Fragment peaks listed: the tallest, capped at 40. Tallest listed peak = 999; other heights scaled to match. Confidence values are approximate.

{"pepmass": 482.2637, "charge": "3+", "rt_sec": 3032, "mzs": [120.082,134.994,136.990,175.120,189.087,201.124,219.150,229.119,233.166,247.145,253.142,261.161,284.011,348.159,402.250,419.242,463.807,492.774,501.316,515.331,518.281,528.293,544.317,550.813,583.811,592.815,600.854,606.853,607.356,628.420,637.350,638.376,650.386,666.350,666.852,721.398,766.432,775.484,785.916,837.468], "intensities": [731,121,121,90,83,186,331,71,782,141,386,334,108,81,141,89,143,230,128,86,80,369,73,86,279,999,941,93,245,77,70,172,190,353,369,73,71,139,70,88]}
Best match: LFEAFAQHVLNR (almost certain, 99%)
Formula: C67H101N19O17 | Calculated mass: 1443.7623 Da | Backbone bonds with an ion: 10 of 11 | Observed mass: 1443.769 Da
Peak annotations: 175.120 is y1 | 402.250 is y3 | 501.316 is y4 | 638.376 is y5 | 766.432 is y6 | 837.468 is y7 | 419.242 is y7^2 | 492.774 is y8^2 | 528.293 is y9^2 | 592.815 is y10^2 | 666.350 is y11^2 | 261.161 is b2 | 583.811 is y10-H2O^2 | 233.166 is a2 | 348.159 is int(FEA) | 120.082 is Imm-F | 666.852 is y11^2 13C

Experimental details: Derived from Homo sapiens. The data were collected using HCD fragmentation.